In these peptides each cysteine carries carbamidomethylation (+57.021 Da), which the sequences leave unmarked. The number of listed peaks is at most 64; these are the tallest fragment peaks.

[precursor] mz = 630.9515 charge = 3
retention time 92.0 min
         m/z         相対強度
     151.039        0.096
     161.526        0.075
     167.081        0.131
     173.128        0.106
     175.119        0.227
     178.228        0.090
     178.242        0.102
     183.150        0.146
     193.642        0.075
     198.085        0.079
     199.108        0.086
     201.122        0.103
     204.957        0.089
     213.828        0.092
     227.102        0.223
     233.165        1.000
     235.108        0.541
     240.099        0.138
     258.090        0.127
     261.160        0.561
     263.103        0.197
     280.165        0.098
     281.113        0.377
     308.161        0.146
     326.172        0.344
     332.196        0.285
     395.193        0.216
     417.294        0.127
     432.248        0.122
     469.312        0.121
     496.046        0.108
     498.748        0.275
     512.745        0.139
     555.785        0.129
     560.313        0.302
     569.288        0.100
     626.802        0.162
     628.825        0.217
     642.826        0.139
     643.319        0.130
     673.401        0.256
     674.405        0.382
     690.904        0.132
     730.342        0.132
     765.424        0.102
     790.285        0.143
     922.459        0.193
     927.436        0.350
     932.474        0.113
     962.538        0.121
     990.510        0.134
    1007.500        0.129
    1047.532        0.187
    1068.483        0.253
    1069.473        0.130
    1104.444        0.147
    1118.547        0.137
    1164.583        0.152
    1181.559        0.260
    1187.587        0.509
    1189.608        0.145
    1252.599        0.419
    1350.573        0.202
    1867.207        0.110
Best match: FLALMREEGAS(ph)PLDFD (very strong, 99%)
Mods: phosphorylation on S11; Matched intensity: 31%; Bonds covered: 6 of 15; Protein: Vesicle-fusing ATPase (Nsf, P46460); Position in protein: 729-744; Protein's organism: Mus musculus; Precursor neutral mass: 1889.833 Da; Residues whose order the peaks leave open: F1-L2, L4-E8, S11-D14, F15-D16
Fragment assignments: [(281.113, "y2"), (261.160, "b2"), (332.196, "b3"), (990.510, "b8"), (1047.532, "b9"), (1118.547, "b10"), (263.103, "y2-H2O"), (1187.587, "b11-H3PO4"), (642.826, "b12-H3PO4^2"), (233.165, "a2"), (326.172, "int(PLD)")]

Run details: Sample organism: Mus musculus. Sample conditions: strain: C57; material: sensorimotor cortex homogenate; treatment: alpha-synuclein preformed fibrils; time: 3 months post-injection; extract: phosphopeptide enrichment (PolyMAC). The protease here was trypsin. Mass spectrometer Orbitrap Fusion Lumos, fragmentation HCD.